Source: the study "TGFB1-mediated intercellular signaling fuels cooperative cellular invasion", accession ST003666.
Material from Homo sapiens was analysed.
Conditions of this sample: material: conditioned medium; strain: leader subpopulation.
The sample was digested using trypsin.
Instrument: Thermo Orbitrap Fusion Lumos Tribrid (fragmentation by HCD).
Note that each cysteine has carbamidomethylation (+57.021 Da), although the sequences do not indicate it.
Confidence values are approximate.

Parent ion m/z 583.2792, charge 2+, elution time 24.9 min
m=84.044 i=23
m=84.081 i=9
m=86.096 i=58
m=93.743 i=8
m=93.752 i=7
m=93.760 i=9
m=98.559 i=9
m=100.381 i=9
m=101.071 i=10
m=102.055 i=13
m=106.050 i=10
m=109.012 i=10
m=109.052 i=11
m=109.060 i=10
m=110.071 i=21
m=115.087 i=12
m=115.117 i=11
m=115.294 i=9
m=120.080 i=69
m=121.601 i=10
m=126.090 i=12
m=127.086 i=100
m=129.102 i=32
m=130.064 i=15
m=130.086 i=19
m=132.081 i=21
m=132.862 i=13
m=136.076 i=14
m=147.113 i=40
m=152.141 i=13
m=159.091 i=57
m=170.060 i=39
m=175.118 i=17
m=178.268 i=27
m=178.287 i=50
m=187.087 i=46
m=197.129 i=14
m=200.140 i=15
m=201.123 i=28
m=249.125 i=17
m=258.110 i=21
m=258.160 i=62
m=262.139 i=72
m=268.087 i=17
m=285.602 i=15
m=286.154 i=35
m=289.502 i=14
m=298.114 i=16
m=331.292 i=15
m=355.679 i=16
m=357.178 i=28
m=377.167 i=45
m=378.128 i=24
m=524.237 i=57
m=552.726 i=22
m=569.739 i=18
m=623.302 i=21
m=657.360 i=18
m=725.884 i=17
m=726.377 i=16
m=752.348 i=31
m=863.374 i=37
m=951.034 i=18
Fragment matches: [(147.113, "y1+"), (262.139, "y2+"), (377.167, "y3+"), (524.237, "y4+"), (623.302, "y5+"), (752.348, "y6+"), (286.154, "b2+"), (129.102, "y1-H2O+"), (130.086, "y1-NH3+"), (863.374, "y7-NH3+"), (258.160, "a2+"), (357.178, "int. QEV"), (378.128, "int. FDD"), (84.044, "Imm-E-H2O"), (84.081, "Imm-K-NH3"), (101.071, "Imm-Q"), (102.055, "Imm-E"), (120.080, "Imm-F"), (159.091, "Imm-W")]
Ranked matches:
* VWQEVFDDK [confident, 98%]
Modified residues: none
Formula: C54H76N12O17
Monoisotopic mass: 1164.5451 Da
Bond coverage: 7 of 8
Protein: Beta-hexosaminidase subunit beta (HEXB, P07686)
Taxon: Homo sapiens
Precursor neutral mass: 1164.544 Da